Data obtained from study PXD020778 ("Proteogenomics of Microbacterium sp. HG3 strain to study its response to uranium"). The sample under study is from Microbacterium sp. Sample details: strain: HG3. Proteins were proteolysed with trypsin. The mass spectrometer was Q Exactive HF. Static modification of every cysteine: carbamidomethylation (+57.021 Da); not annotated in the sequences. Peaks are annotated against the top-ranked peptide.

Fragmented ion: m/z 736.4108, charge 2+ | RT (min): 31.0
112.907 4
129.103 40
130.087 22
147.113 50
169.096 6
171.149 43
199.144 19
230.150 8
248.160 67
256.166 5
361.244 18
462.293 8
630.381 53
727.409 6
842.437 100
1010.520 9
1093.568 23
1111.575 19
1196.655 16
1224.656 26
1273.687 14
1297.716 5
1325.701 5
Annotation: 842.437 -> b8; 248.160 -> y2; 630.381 -> y6; 147.113 -> y1; 171.149 -> a2; 129.103 -> y1-H2O; 1224.656 -> b12; 1093.568 -> b11-H2O; 130.087 -> y1-NH3; 199.144 -> b2; 1111.575 -> b11; 361.244 -> y3; 1273.687 -> y12; 1010.520 -> b10; 230.150 -> y2-H2O; 462.293 -> y4; 169.096 -> int. PA; 727.409 -> b7; 256.166 -> b3; 1325.701 -> b13; 1297.716 -> a13
Candidates:
1. VVGISRDDPATLTK: 99%
Chemical formula: C63H110N18O22 | Error: +1.9 ppm | Explained intensity: 97% | Bond coverage: 8 of 13 | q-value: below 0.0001 | Observed mass: 1470.807 Da | Residues the ladder does not order: I4-D7, P9-A10